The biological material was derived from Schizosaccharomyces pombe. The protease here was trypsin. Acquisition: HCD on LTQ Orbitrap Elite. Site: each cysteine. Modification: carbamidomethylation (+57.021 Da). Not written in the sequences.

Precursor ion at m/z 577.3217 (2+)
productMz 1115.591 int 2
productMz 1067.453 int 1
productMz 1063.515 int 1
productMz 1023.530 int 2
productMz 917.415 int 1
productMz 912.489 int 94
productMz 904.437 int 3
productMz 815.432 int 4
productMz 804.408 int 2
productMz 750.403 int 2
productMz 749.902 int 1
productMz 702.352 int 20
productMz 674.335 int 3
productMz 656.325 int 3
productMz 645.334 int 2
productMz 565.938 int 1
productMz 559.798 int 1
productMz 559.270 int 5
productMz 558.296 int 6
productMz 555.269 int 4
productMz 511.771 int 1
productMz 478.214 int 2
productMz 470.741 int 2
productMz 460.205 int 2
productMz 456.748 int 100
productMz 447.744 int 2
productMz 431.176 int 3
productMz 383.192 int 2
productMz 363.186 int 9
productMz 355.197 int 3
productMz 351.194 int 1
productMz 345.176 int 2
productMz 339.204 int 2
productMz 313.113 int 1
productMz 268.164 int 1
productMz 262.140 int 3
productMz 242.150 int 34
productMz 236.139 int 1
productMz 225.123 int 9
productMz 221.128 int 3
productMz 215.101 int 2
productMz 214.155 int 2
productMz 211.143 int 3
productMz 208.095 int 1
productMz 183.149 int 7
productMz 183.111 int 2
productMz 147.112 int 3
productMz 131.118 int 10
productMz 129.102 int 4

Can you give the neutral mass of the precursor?
1152.629 Da = 2 × (m/z − 1.00728).

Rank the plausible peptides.
LQPIGSPQASR - very high

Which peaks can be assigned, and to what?
- internal PI-CO, 183.149
- internal PI, 211.143
- a2, 214.155
- b2-NH3, 225.123
- b2, 242.150
- internal PIG, 268.164
- b3, 339.204
- internal PIGS, 355.197
- y9-H2O 2+, 447.744
- y9 2+, 456.748
- y10-H2O 2+, 511.771
- y5, 558.296
- y6, 645.334
- y7, 702.352
- y8, 815.432
- y9, 912.489
- y10-NH3, 1023.530

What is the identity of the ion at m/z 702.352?
At m/z 702.352: y7, corresponding to the last 7 residues (GSPQASR), charge 1+.

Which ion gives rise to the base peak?
m/z 456.748: y9 2+, the last 9 residues (PIGSPQASR), charge 2+.

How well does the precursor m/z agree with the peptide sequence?
Calculated m/z 577.3198 implies an error of +3.2 ppm.

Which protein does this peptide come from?
RNA-binding post-transcriptional regulator cip1 (cip1, O42923), residues 44 to 54.